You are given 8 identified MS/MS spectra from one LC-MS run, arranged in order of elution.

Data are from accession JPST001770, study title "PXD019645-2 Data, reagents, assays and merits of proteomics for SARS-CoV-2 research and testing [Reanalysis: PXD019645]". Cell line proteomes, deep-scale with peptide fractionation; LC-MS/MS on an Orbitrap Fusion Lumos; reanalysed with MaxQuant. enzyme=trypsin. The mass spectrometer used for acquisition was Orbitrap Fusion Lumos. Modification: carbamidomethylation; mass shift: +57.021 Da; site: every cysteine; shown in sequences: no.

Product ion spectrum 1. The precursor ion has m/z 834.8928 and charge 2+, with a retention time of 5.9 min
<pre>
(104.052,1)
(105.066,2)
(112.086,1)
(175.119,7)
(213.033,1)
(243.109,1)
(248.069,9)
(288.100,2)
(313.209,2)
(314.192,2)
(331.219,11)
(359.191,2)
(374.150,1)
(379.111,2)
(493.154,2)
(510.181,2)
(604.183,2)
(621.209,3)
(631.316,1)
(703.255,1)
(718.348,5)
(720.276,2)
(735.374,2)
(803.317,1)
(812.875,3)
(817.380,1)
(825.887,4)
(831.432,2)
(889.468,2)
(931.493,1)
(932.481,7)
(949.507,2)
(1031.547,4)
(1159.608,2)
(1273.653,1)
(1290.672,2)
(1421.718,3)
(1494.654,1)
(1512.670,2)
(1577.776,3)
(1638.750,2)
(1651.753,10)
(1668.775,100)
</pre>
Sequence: SCMNQVTISTTDRR (99%)
Mods: only the fixed ones
Precursor error: -0.5 ppm
Fragment assignments: 104.052 [imm M], 112.086 [imm R-NH3], 175.119 [y1], 248.069 [b2], 313.209 [y2-H2O], 314.192 [y2-NH3], 331.219 [y2], 374.150 [int. MNQ], 379.111 [b3], 493.154 [b4], 604.183 [b5-NH3], 621.209 [b5], 631.316 [y5-NH3], 703.255 [b6-NH3], 718.348 [y6-NH3], 720.276 [b6], 735.374 [y6], 803.317 [b7-H2O], 825.887 [precursor-H2O++], 831.432 [y7-NH3], 931.493 [y8-H2O], 932.481 [y8-NH3], 949.507 [y8], 1031.547 [y9-NH3], 1159.608 [y10-NH3], 1273.653 [y11-NH3], 1290.672 [y11], 1421.718 [y12], 1494.654 [b13], 1668.775 [precursor]

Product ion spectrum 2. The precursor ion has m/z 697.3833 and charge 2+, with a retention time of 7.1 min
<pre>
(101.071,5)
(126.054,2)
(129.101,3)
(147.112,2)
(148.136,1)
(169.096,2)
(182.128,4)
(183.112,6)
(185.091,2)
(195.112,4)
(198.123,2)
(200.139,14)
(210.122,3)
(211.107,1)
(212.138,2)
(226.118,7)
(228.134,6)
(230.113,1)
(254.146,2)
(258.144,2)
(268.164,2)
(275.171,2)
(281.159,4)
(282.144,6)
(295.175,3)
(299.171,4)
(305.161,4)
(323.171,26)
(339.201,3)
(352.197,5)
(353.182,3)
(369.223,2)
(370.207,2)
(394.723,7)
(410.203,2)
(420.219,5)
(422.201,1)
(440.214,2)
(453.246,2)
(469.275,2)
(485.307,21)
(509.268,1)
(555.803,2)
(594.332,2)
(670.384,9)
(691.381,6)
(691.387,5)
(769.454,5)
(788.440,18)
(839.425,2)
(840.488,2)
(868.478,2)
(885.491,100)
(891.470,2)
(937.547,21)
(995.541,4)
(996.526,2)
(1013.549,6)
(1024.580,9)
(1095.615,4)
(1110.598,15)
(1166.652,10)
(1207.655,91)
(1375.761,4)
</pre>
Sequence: VSPPQPPPPQPPR (99%)
Mods: none
Precursor error: +0.5 ppm
Fragment assignments: 101.071 [imm Q], 169.096 [b2-H2O], 185.091 [int. SP], 195.112 [int. PP], 198.123 [int. PQ-CO], 226.118 [int. PQ], 282.144 [int. SPP], 323.171 [int. PPQ], 352.197 [y3-NH3], 369.223 [y3], 394.723 [y7++], 410.203 [int. SPPQ], 420.219 [int. PPQP], 509.268 [b5], 555.803 [y10++], 594.332 [y5], 691.387 [y6], 788.440 [y7], 885.491 [y8], 996.526 [y9-NH3], 1013.549 [y9], 1110.598 [y10], 1207.655 [y11]

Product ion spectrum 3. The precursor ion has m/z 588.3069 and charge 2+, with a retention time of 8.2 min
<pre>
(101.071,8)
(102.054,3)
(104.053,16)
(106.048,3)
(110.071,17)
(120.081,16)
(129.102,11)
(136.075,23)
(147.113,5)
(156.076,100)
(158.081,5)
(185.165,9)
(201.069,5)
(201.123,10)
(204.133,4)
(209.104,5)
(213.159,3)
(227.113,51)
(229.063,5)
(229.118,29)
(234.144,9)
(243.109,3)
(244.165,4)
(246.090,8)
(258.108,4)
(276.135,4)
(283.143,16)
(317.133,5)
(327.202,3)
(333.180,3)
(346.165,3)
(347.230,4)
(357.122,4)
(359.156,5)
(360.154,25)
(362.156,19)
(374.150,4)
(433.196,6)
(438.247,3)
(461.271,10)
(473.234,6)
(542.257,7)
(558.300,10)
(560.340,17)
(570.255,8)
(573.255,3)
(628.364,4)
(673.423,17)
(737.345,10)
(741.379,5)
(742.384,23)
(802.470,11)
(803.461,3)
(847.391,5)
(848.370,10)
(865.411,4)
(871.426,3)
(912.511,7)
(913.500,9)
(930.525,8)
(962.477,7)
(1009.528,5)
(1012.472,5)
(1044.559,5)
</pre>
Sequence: MNQEIVNLSK (99%)
Mods: none
Precursor error: -2.0 ppm
Fragment assignments: 101.071 [imm Q], 102.054 [imm E], 104.053 [imm M], 129.102 [y1-H2O], 147.113 [y1], 229.063 [b2-NH3], 234.144 [y2], 246.090 [b2], 327.202 [int. IVN], 347.230 [y3], 357.122 [b3-NH3], 374.150 [b3], 461.271 [y4], 560.340 [y5], 673.423 [y6], 802.470 [y7], 912.511 [y8-H2O], 913.500 [y8-NH3], 930.525 [y8], 1012.472 [b9-NH3], 1044.559 [y9]

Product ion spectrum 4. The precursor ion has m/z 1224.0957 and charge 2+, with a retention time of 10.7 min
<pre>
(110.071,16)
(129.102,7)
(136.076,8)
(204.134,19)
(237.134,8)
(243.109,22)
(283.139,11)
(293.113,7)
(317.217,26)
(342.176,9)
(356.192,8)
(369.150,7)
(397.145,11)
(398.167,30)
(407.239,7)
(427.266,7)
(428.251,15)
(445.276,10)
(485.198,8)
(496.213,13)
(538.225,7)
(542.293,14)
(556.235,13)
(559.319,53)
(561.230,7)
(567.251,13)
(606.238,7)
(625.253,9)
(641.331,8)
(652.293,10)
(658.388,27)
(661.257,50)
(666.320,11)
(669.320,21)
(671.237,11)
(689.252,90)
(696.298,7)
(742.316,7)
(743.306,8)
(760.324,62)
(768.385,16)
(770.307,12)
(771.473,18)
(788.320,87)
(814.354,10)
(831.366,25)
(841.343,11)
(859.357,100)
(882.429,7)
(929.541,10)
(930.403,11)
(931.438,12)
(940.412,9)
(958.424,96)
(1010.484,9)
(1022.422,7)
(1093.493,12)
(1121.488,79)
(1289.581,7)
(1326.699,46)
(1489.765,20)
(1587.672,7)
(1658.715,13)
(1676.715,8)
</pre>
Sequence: YESGDHVAVYPANDSALVNQLGK (99%)
Mods: none
Precursor error: +0.2 ppm
Fragment assignments: 110.071 [imm H], 129.102 [y1-H2O], 136.076 [imm Y], 204.134 [y2], 237.134 [int. HV], 243.109 [int. NQ], 283.139 [int. PAN], 293.113 [b2], 317.217 [y3], 342.176 [int. VNQ], 356.192 [int. NQL], 397.145 [int. SGDH], 398.167 [int. PAND], 407.239 [int. HVAV], 427.266 [y4-H2O], 428.251 [y4-NH3], 445.276 [y4], 485.198 [int. PANDS], 542.293 [y5-NH3], 556.235 [int. PANDSA], 559.319 [y5], 658.388 [y6], 661.257 [a6], 671.237 [b6-H2O], 689.252 [b6], 760.324 [a7], 770.307 [b7-H2O], 771.473 [y7], 788.320 [b7], 831.366 [a8], 841.343 [b8-H2O], 859.357 [b8], 929.541 [y9], 940.412 [b9-H2O], 958.424 [b9], 1093.493 [a10], 1121.488 [b10], 1289.581 [b12], 1326.699 [y13], 1489.765 [y14], 1587.672 [b15-H2O], 1658.715 [b16-H2O], 1676.715 [b16]

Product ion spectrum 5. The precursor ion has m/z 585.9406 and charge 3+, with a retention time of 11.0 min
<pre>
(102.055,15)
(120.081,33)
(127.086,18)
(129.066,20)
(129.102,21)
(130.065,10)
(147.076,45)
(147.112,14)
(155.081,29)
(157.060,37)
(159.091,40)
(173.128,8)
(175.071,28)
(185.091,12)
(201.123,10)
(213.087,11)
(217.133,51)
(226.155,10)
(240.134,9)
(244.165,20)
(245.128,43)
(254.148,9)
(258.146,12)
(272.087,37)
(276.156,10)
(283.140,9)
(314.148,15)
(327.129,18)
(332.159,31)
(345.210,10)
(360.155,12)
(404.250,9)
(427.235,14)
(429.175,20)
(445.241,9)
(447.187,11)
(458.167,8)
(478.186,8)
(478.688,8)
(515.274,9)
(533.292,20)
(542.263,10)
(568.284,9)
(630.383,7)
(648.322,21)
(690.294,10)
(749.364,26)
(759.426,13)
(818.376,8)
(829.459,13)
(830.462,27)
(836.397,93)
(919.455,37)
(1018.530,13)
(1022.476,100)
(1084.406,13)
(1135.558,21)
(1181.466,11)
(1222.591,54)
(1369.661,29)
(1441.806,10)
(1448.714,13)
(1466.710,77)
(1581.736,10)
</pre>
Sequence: SSDPFSLWSTDEKEK (99%)
Mods: none
Precursor error: +0.0 ppm
Fragment assignments: 102.055 [imm E], 120.081 [imm F], 129.102 [y1-H2O], 147.076 [a2], 147.112 [y1], 157.060 [b2-H2O], 159.091 [imm W], 173.128 [int. SL-CO], 175.071 [b2], 185.091 [int. DP-CO], 201.123 [int. SL], 213.087 [int. DP], 217.133 [int. PF-CO], 245.128 [int. PF], 258.146 [y2-H2O], 272.087 [b3-H2O], 276.156 [y2], 314.148 [int. PFS-H2O], 332.159 [int. PFS], 360.155 [int. DPF], 404.250 [y3], 445.241 [int. PFSL], 447.187 [int. SDPF], 533.292 [y4], 568.284 [y9++], 648.322 [y5], 749.364 [y6], 836.397 [y7], 1022.476 [y8], 1135.558 [y9], 1222.591 [y10], 1369.661 [y11], 1448.714 [y12-H2O], 1466.710 [y12], 1581.736 [y13]

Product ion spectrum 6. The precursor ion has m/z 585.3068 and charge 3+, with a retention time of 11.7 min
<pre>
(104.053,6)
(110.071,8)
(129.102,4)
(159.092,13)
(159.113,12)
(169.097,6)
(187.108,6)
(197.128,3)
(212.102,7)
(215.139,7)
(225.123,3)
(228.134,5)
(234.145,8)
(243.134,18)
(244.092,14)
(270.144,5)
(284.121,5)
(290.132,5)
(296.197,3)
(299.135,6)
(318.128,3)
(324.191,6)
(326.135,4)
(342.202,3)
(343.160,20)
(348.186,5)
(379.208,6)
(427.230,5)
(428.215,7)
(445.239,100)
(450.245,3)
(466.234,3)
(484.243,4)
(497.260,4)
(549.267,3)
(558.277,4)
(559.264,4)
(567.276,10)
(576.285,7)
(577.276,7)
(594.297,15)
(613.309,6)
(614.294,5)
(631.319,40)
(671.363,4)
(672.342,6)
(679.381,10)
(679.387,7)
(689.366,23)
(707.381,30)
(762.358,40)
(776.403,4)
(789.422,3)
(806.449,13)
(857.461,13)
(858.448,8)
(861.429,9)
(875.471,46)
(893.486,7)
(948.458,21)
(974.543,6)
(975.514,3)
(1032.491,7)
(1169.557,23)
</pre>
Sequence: QLHAGSLVSVMWPNSK (99%)
Mods: none
Precursor error: +0.3 ppm
Fragment assignments: 104.053 [imm M], 110.071 [imm H], 129.102 [y1-H2O], 159.092 [imm W], 159.113 [int. VS-CO], 169.097 [int. VS-H2O], 187.108 [int. VS], 212.102 [int. PN], 225.123 [b2-NH3], 234.145 [y2], 290.132 [int. MW-CO], 299.135 [int. PNS], 318.128 [int. MW], 348.186 [y3], 379.208 [b3], 427.230 [y4-H2O], 428.215 [y4-NH3], 445.239 [y4], 450.245 [b4], 576.285 [b6-H2O], 577.276 [b6-NH3], 594.297 [b6], 613.309 [y5-H2O], 614.294 [y5-NH3], 631.319 [y5], 679.387 [a7], 689.366 [b7-H2O], 707.381 [b7], 762.358 [y6], 789.422 [b8-NH3], 806.449 [b8], 861.429 [y7], 875.471 [b9-H2O], 893.486 [b9], 948.458 [y8], 974.543 [b10-H2O]

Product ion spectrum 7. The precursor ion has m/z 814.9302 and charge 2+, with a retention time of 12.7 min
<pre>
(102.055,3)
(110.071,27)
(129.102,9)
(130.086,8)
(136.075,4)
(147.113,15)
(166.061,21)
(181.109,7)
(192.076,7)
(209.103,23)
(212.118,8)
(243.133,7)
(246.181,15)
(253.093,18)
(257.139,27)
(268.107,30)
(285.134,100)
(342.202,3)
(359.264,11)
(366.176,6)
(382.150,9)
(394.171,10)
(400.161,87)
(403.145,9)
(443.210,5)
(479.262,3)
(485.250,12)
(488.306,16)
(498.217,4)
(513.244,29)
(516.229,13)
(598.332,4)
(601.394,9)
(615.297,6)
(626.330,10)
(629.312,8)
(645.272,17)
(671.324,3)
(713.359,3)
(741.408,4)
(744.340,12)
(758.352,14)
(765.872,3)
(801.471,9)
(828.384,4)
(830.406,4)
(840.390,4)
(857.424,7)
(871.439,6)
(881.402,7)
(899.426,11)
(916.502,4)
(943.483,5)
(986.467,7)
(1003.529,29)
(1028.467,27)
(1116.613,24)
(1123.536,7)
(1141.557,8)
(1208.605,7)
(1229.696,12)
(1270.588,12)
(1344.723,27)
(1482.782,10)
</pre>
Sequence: FHDIISDAEIEIVK (99%)
Mods: none
Precursor error: +0.1 ppm
Fragment assignments: 102.055 [imm E], 110.071 [imm H], 129.102 [y1-H2O], 130.086 [y1-NH3], 147.113 [y1], 243.133 [int. EI], 246.181 [y2], 253.093 [int. HD], 257.139 [a2], 285.134 [b2], 342.202 [int. DII], 359.264 [y3], 366.176 [int. HDI], 382.150 [b3-H2O], 400.161 [b3], 403.145 [int. SDAE], 443.210 [int. AEIE], 479.262 [int. HDII], 485.250 [a4], 488.306 [y4], 513.244 [b4], 598.332 [a5], 601.394 [y5], 626.330 [b5], 713.359 [b6], 801.471 [y7], 828.384 [b7], 899.426 [b8], 916.502 [y8], 1003.529 [y9], 1028.467 [b9], 1116.613 [y10], 1123.536 [b10-H2O], 1141.557 [b10], 1229.696 [y11], 1270.588 [b11], 1344.723 [y12]

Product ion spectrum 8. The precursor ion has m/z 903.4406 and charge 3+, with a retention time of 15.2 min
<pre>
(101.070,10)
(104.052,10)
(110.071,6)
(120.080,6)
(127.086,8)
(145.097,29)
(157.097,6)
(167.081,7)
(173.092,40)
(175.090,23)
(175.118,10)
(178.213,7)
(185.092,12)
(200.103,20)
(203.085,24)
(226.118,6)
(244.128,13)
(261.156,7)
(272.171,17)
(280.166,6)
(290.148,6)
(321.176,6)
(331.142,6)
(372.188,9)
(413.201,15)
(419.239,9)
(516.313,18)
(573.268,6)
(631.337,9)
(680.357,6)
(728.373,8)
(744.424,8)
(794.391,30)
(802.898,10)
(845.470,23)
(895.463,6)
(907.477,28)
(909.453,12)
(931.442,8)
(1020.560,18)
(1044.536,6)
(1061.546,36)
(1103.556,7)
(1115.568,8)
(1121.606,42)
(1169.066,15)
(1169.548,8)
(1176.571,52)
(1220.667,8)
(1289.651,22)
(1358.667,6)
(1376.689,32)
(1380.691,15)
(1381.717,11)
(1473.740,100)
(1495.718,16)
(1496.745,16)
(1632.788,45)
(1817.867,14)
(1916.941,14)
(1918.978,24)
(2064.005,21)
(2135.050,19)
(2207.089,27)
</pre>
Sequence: TAAQMAAFVGQHDCVTIINNFFPR (99%)
Mods: only the fixed ones
Precursor error: +0.0 ppm
Fragment assignments: 101.070 [imm Q], 104.052 [imm M], 110.071 [imm H], 120.080 [imm F], 145.097 [a2], 157.097 [int. VG], 173.092 [b2], 175.090 [int. MA-CO], 175.118 [y1], 200.103 [int. AQ], 203.085 [int. MA], 226.118 [b3-H2O], 244.128 [b3], 272.171 [y2], 290.148 [int. AAF], 331.142 [int. AQM], 372.188 [b4], 419.239 [y3], 680.357 [y5], 794.391 [y6], 907.477 [y7], 931.442 [b10-NH3], 1020.560 [y8], 1103.556 [y19++], 1121.606 [y9], 1169.066 [y20++], 1220.667 [y10], 1380.691 [y11], 1495.718 [y12], 1632.788 [y13], 1817.867 [y15], 1916.941 [y16], 2064.005 [y17], 2135.050 [y18]